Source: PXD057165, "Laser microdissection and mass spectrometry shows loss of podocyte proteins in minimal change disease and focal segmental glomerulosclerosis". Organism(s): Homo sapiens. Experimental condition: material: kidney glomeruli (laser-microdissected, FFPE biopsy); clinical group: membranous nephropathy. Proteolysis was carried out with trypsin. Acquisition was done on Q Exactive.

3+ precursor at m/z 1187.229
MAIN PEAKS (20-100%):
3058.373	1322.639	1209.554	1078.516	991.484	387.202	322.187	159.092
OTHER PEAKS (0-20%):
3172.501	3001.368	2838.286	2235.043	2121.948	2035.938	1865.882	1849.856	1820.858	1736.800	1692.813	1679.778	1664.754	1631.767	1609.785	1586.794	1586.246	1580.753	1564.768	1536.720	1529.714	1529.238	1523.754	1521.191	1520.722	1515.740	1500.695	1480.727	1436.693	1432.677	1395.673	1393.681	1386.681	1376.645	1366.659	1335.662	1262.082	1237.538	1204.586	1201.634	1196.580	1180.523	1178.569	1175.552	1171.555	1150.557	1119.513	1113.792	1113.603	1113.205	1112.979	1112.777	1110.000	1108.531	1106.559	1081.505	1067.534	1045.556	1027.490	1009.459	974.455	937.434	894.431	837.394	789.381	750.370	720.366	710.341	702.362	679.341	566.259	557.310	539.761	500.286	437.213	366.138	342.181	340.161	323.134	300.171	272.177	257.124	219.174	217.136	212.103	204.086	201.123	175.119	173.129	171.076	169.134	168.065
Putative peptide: SLWIGYSFLM(ox)HTAAGAEGGGQSLVSPGSCLEDFR (confidence 0.90)
PTMs: oxidation on M10
Chemical formula: C157H235N41O50S2
Calculated mass: 3558.6548 Da
Explained intensity: 32%
Bond coverage: 13 of 33
From protein: Collagen alpha-6(IV) chain (COL4A6, Q14031)
Location: 1596-1629
Taxon: Homo sapiens
Neutral mass: 3558.665 Da
Peak assignments: [(159.092, "imm W"), (173.129, "a2"), (175.119, "y1"), (201.123, "b2"), (322.187, "y2"), (387.202, "b3"), (437.213, "y3"), (500.286, "b4"), (557.310, "b5"), (566.259, "y4"), (679.341, "y5"), (702.362, "b6-H2O"), (720.366, "b6"), (974.455, "b19-H2O^2"), (1119.513, "b22^2"), (1196.580, "b10-H2O"), (1209.554, "y11"), (1322.639, "y12"), (1736.800, "y33^2")]